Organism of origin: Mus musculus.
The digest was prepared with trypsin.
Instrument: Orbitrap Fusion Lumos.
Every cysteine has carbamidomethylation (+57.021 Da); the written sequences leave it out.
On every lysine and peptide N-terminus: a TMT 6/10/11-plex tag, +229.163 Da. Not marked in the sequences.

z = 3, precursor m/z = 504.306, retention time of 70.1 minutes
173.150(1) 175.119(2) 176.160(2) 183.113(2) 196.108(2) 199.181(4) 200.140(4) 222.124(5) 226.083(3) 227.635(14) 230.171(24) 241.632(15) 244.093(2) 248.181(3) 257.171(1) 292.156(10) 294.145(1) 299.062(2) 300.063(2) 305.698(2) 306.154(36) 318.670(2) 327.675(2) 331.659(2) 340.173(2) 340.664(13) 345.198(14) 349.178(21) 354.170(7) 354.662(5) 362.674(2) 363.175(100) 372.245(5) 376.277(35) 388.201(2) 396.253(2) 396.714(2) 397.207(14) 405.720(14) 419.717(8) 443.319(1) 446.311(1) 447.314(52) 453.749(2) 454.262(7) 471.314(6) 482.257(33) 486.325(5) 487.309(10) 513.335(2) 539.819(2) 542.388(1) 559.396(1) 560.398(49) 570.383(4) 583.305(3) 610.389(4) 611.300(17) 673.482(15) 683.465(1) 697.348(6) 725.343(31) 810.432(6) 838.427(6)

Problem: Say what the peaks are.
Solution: 226.083 int(EN-H2O) | 230.171 cleaved tag | 241.632 b2++ | 244.093 int(EN) | 306.154 b3++ | 345.198 b1 | 354.170 b4-H2O++ | 354.662 b4-NH3++ | 363.175 b4++ | 376.277 y1 | 419.717 b5++ | 447.314 y2 | 454.262 a2 | 482.257 b2 | 542.388 y3-H2O | 560.398 y3 | 583.305 a3 | 611.300 b3 | 673.482 y4 | 697.348 a4 | 725.343 b4 | 810.432 a5 | 838.427 b5

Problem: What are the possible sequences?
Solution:
- DHENIIIAK, 0.99

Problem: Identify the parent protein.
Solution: Protein disulfide-isomerase (P4hb, P09103), residues 418 to 426.

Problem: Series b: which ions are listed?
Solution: b1, b2, b3, b4 and b5.

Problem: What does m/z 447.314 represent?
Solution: m/z 447.314 corresponds to y2, i.e. the last 2 residues (AK), charge 1+.

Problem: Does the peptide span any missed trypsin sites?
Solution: No site was missed.